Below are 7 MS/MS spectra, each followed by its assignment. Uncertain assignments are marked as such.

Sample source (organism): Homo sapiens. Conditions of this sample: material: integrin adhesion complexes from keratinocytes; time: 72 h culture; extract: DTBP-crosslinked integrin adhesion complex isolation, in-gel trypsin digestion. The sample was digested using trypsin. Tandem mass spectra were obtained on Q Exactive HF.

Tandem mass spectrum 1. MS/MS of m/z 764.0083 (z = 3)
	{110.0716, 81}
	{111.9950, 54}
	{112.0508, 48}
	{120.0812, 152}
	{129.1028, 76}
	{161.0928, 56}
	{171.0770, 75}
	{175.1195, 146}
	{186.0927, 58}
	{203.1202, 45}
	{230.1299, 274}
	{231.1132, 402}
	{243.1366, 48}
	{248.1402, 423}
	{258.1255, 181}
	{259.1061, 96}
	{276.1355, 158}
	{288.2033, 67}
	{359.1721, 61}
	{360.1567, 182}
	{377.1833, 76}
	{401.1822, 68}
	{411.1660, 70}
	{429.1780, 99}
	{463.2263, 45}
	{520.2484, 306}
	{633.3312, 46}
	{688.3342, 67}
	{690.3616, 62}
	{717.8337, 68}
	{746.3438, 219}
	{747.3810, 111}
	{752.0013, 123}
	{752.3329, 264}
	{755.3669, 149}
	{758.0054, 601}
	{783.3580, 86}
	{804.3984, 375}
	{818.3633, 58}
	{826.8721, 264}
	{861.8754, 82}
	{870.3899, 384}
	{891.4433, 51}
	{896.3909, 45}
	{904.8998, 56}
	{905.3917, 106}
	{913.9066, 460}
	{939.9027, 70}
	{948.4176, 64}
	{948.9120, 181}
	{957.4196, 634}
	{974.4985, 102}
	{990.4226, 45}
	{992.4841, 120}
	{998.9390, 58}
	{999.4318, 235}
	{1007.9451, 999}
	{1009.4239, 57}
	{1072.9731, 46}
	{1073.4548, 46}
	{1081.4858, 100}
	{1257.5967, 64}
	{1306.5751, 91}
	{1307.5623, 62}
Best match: QFTSSSSMKGS[Formyl]C[Carbamidomethyl]GIGGGIGGGSSR
Conf.: 0.85
Error: -3.6 ppm
Fragment ions:
* 175.1195 = y1
* 463.2263 = y5
* 520.2484 = y6
* 633.3312 = y7
* 690.3616 = y8
* 747.3810 = y9
* 804.3984 = y10
* 974.4985 = y12
* 1306.5751 = y15
* 717.8337 = y16 2+
* 783.3580 = y17 2+
* 826.8721 = y18 2+
* 870.3899 = y19 2+
* 913.9066 = y20 2+
* 957.4196 = y21 2+
* 1007.9451 = y22 2+
* 1081.4858 = y23 2+
* 276.1355 = b2
* 377.1833 = b3
* 818.3633 = y18-NH3 2+
* 861.8754 = y19-NH3 2+
* 904.8998 = y20-H2O 2+
* 948.4176 = y21-H2O 2+
* 948.9120 = y21-NH3 2+
* 998.9390 = y22-H2O 2+
* 999.4318 = y22-NH3 2+
* 1072.9731 = y23-NH3 2+
* 258.1255 = b2-H2O
* 259.1061 = b2-NH3
* 359.1721 = b3-H2O
* 360.1567 = b3-NH3
* 905.3917 = b19-H2O 2+
* 248.1402 = a2
* 758.0054 = parent-H2O 3+
* 120.0812 = imm. F

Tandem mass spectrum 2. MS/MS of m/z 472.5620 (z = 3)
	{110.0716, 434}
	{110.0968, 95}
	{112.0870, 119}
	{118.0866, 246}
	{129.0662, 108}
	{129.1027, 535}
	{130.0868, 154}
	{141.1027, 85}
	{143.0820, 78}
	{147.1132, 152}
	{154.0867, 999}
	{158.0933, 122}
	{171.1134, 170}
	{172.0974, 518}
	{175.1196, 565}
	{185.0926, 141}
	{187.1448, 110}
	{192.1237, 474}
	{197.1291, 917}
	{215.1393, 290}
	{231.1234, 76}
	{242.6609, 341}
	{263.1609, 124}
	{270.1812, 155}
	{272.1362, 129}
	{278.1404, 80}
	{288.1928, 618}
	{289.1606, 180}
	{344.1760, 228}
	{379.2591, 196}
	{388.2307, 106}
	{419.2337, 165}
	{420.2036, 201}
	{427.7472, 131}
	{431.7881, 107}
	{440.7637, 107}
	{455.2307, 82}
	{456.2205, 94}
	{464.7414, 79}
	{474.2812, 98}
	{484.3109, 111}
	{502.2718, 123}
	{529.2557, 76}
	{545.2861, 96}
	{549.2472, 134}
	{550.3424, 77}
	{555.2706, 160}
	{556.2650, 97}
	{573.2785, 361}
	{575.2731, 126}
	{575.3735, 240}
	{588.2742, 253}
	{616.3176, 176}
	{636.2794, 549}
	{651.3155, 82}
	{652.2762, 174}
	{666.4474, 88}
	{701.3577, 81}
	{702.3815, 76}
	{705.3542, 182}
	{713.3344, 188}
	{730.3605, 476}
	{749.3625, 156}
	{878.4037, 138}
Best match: NTK[Carbamidomethyl]HEISEMNR
Conf.: 0.45
Alternatives: NTKH[Carbamidomethyl]EISEMNR (0.30)
Localization is not certain.
Fragment ions (best match):
* 175.1196 = y1
* 289.1606 = y2
* 420.2036 = y3
* 549.2472 = y4
* 636.2794 = y5
* 749.3625 = y6
* 878.4037 = y7
* 651.3155 = y10 2+
* 158.0933 = y1-NH3
* 272.1362 = y2-NH3
* 110.0716 = imm. H
* 112.0870 = imm. R-NH3

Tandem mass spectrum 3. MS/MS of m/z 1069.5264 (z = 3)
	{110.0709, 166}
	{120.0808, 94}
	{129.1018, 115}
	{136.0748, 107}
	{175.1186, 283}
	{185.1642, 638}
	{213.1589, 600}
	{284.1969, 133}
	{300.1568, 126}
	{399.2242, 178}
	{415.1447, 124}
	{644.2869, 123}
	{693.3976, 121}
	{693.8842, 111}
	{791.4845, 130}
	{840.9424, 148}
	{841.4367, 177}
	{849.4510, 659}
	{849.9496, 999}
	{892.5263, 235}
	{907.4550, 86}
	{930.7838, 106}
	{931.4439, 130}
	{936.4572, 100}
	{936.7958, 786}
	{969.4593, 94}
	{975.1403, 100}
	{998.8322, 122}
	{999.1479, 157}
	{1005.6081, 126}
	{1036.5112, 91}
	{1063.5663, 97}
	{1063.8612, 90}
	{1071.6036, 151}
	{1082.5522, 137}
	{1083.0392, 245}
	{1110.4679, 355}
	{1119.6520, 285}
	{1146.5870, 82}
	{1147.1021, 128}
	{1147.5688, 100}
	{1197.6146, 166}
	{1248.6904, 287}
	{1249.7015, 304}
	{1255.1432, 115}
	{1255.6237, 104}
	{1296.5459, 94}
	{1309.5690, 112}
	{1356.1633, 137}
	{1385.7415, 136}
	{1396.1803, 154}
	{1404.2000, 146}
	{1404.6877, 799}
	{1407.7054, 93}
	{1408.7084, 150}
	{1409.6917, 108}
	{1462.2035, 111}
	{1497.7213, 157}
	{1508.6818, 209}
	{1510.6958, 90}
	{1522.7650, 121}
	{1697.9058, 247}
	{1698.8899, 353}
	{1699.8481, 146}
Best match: VLADPSDDTKGFFDPN[Deamidated]THENLTYVQLLR
Conf.: 0.90
Error: +0.2 ppm
Fragment ions:
* 175.1186 = y1
* 791.4845 = y6
* 892.5263 = y7
* 1005.6081 = y8
* 1119.6520 = y9
* 1248.6904 = y10
* 1385.7415 = y11
* 1698.8899 = y14
* 849.9496 = y14 2+
* 907.4550 = y15 2+
* 1083.0392 = y18 2+
* 1147.1021 = y19 2+
* 1197.6146 = y20 2+
* 1255.1432 = y21 2+
* 1356.1633 = y23 2+
* 1404.6877 = y24 2+
* 1462.2035 = y25 2+
* 1497.7213 = y26 2+
* 1036.5112 = y27 3+
* 213.1589 = b2
* 284.1969 = b3
* 399.2242 = b4
* 1508.6818 = b14
* 840.9424 = y14-H2O 2+
* 841.4367 = y14-NH3 2+
* 1396.1803 = y24-NH3 2+
* 185.1642 = a2
* 1063.8612 = parent-NH3 3+
* 300.1568 = int(LAD)
* 415.1447 = int(DPSD)
* 644.2869 = int(PSDDTK)
* 110.0709 = imm. H
* 120.0808 = imm. F
* 136.0748 = imm. Y
* 1249.7015 = y10 isotope

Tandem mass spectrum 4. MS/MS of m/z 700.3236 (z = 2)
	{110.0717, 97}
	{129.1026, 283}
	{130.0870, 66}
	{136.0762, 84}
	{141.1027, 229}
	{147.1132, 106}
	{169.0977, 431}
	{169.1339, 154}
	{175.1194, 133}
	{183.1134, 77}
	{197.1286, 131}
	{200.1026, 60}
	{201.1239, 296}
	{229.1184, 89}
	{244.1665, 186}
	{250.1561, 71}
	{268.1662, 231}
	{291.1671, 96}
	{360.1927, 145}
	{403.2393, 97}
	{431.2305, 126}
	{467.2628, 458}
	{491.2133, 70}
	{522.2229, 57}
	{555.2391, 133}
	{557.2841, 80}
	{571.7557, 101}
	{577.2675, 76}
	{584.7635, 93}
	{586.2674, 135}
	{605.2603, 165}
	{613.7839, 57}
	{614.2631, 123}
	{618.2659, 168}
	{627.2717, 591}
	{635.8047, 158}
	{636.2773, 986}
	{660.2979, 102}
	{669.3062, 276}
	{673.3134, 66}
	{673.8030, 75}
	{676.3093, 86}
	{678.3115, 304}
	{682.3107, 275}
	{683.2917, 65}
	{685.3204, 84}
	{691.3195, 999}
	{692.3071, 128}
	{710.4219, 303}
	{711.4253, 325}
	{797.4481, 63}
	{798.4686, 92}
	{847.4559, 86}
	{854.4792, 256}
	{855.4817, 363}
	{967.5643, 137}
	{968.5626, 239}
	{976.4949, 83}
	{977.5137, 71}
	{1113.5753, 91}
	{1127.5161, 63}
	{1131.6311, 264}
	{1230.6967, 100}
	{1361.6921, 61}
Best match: no confident match

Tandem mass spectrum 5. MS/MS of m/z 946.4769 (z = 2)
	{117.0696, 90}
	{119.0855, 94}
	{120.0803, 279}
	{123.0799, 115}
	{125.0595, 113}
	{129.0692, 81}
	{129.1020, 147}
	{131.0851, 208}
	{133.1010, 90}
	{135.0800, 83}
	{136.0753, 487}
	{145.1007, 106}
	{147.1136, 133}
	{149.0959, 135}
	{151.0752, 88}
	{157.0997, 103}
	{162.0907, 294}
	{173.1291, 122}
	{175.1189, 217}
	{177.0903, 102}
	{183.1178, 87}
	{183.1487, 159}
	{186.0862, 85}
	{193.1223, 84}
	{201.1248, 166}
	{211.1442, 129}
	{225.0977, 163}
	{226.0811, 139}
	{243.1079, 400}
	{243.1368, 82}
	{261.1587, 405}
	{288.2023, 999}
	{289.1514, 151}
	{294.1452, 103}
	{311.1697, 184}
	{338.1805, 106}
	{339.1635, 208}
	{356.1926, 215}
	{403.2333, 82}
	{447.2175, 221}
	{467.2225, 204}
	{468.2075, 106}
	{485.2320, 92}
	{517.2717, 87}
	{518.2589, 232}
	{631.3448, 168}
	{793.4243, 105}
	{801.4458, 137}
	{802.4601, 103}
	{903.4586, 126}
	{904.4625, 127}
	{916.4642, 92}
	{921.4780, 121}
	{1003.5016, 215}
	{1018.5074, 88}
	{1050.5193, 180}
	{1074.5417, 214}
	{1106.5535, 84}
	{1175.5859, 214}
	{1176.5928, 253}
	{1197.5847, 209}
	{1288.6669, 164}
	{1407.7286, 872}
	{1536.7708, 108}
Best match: QNLEPLFEQYINN[Deamidated]LR
Conf.: 0.90
Error: -4.4 ppm
Fragment ions:
* 175.1189 = y1
* 288.2023 = y2
* 403.2333 = y3
* 517.2717 = y4
* 793.4243 = y6
* 921.4780 = y7
* 1050.5193 = y8
* 1197.5847 = y9
* 1407.7286 = y11
* 1536.7708 = y12
* 243.1079 = b2
* 356.1926 = b3
* 485.2320 = b4
* 904.4625 = y7-NH3
* 225.0977 = b2-H2O
* 226.0811 = b2-NH3
* 338.1805 = b3-H2O
* 339.1635 = b3-NH3
* 467.2225 = b4-H2O
* 468.2075 = b4-NH3
* 183.1487 = int(PL-CO)
* 211.1442 = int(PL)
* 261.1587 = int(LF)
* 518.2589 = int(LFEQ)
* 120.0803 = imm. F
* 136.0753 = imm. Y

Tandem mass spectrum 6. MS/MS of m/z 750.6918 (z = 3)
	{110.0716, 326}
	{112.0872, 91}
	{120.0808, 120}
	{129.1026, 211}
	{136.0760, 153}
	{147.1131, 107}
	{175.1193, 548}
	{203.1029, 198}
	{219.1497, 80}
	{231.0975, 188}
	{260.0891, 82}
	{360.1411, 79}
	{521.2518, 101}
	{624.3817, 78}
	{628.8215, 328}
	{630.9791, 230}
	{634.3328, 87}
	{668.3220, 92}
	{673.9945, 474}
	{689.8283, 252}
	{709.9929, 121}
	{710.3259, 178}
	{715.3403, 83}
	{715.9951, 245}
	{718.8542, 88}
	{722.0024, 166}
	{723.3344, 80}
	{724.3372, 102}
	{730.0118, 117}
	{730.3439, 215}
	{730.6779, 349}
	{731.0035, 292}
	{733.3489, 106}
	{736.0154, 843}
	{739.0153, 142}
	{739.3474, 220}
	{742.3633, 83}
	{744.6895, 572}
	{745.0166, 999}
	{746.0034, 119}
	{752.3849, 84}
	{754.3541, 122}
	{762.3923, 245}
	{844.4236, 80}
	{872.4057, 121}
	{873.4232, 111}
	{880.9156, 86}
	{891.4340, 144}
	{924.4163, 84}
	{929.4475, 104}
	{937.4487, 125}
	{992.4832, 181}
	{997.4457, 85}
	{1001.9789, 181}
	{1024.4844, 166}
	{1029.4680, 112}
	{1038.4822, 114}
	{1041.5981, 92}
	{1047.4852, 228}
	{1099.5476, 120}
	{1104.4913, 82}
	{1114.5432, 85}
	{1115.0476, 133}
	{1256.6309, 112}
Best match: unassigned

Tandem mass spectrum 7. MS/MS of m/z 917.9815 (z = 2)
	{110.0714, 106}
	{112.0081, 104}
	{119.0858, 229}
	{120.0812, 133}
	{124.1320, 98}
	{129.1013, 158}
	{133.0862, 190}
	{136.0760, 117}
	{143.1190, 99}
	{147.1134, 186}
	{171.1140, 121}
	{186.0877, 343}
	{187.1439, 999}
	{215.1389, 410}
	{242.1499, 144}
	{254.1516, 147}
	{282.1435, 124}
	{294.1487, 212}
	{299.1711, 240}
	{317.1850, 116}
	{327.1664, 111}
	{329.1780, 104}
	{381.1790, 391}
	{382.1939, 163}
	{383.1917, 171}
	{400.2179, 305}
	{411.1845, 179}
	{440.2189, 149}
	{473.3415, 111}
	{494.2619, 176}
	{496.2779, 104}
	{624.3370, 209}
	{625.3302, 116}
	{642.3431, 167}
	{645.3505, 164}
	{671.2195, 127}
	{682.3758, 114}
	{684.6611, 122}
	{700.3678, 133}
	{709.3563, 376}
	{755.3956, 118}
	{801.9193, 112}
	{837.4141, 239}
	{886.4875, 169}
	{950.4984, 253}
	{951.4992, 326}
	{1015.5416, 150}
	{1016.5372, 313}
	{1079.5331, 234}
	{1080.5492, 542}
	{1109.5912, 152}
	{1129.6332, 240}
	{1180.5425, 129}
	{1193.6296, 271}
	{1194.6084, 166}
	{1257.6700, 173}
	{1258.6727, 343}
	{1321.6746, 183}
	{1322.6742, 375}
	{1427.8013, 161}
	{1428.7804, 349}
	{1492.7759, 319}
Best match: TLQGLEIELQSQLSM[Oxidation]K isolated at M+1
Conf.: 0.45
Fragment ions:
* 147.1134 = y1
* 294.1487 = y2
* 381.1790 = y3
* 494.2619 = y4
* 709.3563 = y6
* 837.4141 = y7
* 950.4984 = y8
* 1079.5331 = y9
* 1321.6746 = y11
* 215.1389 = b2
* 400.2179 = b4
* 642.3431 = b6
* 129.1013 = y1-H2O
* 1015.5416 = y9-CH4SO
* 1257.6700 = y11-CH4SO
* 801.9193 = y14-NH3 2+
* 383.1917 = b4-NH3
* 496.2779 = b5-NH3
* 624.3370 = b6-H2O
* 625.3302 = b6-NH3
* 1322.6742 = b12-H2O
* 187.1439 = a2
* 299.1711 = int(LQG)
* 951.4992 = y8 isotope
* 1016.5372 = y9-CH4SO isotope
* 1258.6727 = y11-CH4SO isotope